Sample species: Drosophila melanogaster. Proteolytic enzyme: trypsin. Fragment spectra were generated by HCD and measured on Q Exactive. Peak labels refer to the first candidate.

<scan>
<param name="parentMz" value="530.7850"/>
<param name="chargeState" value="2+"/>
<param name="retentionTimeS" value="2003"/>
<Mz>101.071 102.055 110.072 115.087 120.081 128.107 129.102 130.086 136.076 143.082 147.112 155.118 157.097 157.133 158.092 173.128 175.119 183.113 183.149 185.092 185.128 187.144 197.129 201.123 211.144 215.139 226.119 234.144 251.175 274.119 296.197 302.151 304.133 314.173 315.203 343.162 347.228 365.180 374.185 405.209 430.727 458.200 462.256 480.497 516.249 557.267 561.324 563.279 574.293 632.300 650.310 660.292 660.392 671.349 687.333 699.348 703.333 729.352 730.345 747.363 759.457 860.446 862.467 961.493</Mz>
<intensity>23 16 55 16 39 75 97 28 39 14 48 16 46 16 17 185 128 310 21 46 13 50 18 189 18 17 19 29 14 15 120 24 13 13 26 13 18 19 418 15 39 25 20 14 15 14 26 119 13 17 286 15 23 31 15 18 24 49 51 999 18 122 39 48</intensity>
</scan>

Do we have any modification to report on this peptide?
Negative.

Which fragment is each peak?
102.055 = E immonium | 157.097 = int(PS-CO) | 158.092 = y1-NH3 | 173.128 = a2 | 175.119 = y1 | 183.113 = b2-H2O | 183.149 = int(LP-CO) | 185.092 = int(PS) | 187.144 = int(TL-CO) | 197.129 = int(TL-H2O) | 201.123 = b2 | 211.144 = int(LP) | 215.139 = int(TL) | 296.197 = b3-H2O | 343.162 = int(PSGT) | 365.180 = y7-H2O²⁺ | 374.185 = y7²⁺ | 405.209 = y3 | 430.727 = y8²⁺ | 563.279 = y5 | 632.300 = y6-H2O | 650.310 = y6 | 729.352 = y7-H2O | 747.363 = y7 | 860.446 = y8 | 961.493 = y9

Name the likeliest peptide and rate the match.
VTLPSGTTER
Assignment confidence: very strong

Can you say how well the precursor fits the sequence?
Referenced to the computed m/z of 530.7853, the error is -0.6 ppm.

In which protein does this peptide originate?
LD36945p (Dmel\CG16812, Q9VK18), residues 126 to 135.